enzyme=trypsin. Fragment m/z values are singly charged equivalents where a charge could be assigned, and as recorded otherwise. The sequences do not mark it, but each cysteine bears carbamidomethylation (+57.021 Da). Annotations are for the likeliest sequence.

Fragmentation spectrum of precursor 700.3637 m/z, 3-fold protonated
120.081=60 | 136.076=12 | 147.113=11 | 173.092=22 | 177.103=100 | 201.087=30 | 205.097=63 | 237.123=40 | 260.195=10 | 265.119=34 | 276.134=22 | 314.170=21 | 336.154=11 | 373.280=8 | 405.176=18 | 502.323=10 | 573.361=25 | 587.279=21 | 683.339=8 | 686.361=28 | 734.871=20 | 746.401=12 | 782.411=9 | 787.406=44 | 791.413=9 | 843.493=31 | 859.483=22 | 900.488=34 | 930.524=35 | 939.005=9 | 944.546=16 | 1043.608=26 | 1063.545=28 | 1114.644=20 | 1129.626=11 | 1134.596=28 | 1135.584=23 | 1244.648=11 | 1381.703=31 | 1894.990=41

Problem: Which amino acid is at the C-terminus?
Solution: K = lysine.

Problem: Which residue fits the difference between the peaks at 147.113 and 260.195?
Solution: For a gap of 113.082, the match is leucine or isoleucine (L/I), with residue mass 113.084.

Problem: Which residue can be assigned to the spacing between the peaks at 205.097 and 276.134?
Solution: Subtraction gives 71.037, which matches the residue mass of alanine (A) (71.037).

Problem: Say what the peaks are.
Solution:
y1: 147.113
y2: 260.195
y3: 373.280
y4: 502.323
y5: 573.361
y8: 843.493
y9: 944.546
y11: 1129.626
y12: 1244.648
y13: 1381.703
y14²⁺: 734.871
y15²⁺: 791.413
y18: 1894.990
b2: 205.097
b3: 276.134
b4: 405.176
y15-H2O²⁺: 782.411
a2: 177.103
internal AE-CO: 173.092
internal AE: 201.087
internal AEI: 314.170
imm(F): 120.081

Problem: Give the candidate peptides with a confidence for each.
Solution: GFAEILSHDANTGNVAELLK
Confidence: very strong
Other candidates: none close

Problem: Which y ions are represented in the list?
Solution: y1, y2, y3, y4, y5, y8, y9, y11, y12, y13, y14, y15 and y18.